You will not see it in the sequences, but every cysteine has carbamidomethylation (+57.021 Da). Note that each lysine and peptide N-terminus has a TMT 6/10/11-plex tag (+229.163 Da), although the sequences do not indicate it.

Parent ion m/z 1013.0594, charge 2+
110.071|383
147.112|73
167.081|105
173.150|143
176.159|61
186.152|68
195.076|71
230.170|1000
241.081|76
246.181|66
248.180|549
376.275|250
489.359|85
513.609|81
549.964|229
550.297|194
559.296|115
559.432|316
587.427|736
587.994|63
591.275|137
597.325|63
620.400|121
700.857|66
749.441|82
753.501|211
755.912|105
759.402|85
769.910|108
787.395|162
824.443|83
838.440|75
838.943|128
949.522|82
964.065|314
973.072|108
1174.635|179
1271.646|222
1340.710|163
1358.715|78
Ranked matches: {"KPS[Phospho]PQAEEMLK": "99%"}
PTMs: phosphorylation on S3
Explained intensity: 49%
Bond coverage: 7 of 10
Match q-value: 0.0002
From protein: MAD2L1-binding protein (MAD2L1BP, Q15013)
Residues: 100-110
Neutral mass: 2024.104 Da
Order taken from the database: P2-S3, P4-Q5, A6-E7
Matched peaks:
- 230.17: whole tag
- 376.28: y1
- 489.36: y2
- 559.43: a1
- 587.43: b1
- 620.40: y3
- 749.44: y4
- 753.50: b3-H3PO4
- 949.52: y6
- 964.07: parent-H3PO4^2+
- 1174.64: y8
- 1340.71: y10-H3PO4

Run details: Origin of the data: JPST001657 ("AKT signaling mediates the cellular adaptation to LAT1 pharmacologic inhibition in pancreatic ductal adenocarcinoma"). organism=Homo sapiens. The protein sample was treated with trypsin for digestion. Mass spectrometer: Q Exactive.